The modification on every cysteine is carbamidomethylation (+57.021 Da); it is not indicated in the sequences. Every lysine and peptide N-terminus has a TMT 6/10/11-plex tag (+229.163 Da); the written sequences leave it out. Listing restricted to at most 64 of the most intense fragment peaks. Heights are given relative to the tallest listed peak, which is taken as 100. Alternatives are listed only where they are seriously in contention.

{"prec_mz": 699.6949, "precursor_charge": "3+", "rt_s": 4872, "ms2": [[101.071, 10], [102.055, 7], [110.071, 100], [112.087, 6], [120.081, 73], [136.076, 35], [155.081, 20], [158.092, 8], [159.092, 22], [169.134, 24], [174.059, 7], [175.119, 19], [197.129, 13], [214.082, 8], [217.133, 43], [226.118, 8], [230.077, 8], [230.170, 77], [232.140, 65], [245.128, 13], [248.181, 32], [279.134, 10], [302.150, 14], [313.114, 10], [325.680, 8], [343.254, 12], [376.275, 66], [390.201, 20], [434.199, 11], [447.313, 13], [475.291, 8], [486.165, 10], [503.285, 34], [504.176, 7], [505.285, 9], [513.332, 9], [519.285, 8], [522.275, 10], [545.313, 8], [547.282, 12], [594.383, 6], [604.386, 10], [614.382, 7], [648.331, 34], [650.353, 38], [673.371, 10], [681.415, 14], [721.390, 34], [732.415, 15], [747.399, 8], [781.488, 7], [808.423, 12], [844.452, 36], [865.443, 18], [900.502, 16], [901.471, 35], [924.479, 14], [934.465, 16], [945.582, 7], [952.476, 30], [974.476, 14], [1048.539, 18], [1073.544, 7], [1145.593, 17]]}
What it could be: {"CLFASGSPFGPVTLSDGR": "almost certain"}
Modifications: only the fixed ones
Formula: C90[13C]4H146N23[15N]O28S
Bond coverage: 16 of 17
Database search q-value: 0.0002
From protein: Malic enzyme (ME2, A0A669BWC1)
Measured neutral mass: 2096.063 Da
Residues the ladder does not order: S15-D16
Identified fragments: 112.087 [R-NH3 immonium] | 120.081 [F immonium] | 155.081 [internal GP] | 158.092 [y1-NH3] | 169.134 [internal PV-CO] | 175.119 [y1] | 197.129 [internal PV] | 217.133 [internal PF-CO] | 230.170 [tag ion] | 232.140 [y2] | 245.128 [internal PF] | 302.150 [internal PFG] | 390.201 [b1] | 434.199 [y4] | 475.291 [a2] | 503.285 [b2] | 547.282 [y5] | 648.331 [y6] | 650.353 [b3] | 721.390 [b4] | 747.399 [y7] | 808.423 [b5] | 844.452 [y8] | 865.443 [b6] | 901.471 [y9] | 924.479 [a7] | 934.465 [b7-H2O] | 952.476 [b7] | 1048.539 [y10] | 1145.593 [y11]

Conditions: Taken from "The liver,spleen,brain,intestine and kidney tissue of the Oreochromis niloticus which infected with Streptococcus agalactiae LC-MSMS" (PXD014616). Taxonomy: Oreochromis niloticus niloticus. Sample details: fraction: 10. Digested with trypsin. Run on Q Exactive, fragmented with HCD.